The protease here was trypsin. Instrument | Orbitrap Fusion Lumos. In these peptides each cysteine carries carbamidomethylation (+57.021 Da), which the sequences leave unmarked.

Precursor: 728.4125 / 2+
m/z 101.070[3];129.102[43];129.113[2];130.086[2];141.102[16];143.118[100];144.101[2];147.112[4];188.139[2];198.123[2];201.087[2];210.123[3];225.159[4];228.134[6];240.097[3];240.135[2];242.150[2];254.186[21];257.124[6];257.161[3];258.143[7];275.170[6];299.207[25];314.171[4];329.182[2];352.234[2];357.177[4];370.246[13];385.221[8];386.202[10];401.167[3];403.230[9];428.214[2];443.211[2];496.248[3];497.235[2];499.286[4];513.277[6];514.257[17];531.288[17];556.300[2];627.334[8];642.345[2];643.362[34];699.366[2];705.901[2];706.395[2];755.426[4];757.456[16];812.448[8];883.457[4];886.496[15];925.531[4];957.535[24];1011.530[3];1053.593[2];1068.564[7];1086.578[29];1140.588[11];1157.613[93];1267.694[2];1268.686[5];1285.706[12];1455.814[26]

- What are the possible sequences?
  * KQLEAQLEQIQK, probability 99%

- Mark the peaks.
  - 147.11: y1
- 275.17: y2
- 886.50: y7
- 957.54: y8
- 1086.58: y9
- 257.16: b2
- 370.25: b3
- 499.29: b4
- 1068.56: b9
- 129.10: y1-H2O
- 130.09: y1-NH3
- 258.14: y2-NH3
- 240.14: b2-NH3
- 352.23: b3-H2O
- 1455.81: prec
- 101.07: Q immonium

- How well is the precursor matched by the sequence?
  Referenced to the computed m/z of 728.4119, the error is +0.8 ppm.

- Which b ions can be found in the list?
  b2, b3, b4 and b9.

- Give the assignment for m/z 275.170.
  m/z 275.170 corresponds to y2, i.e. the last 2 residues (QK), charge 1+.

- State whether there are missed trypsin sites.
  1 in total, after K1.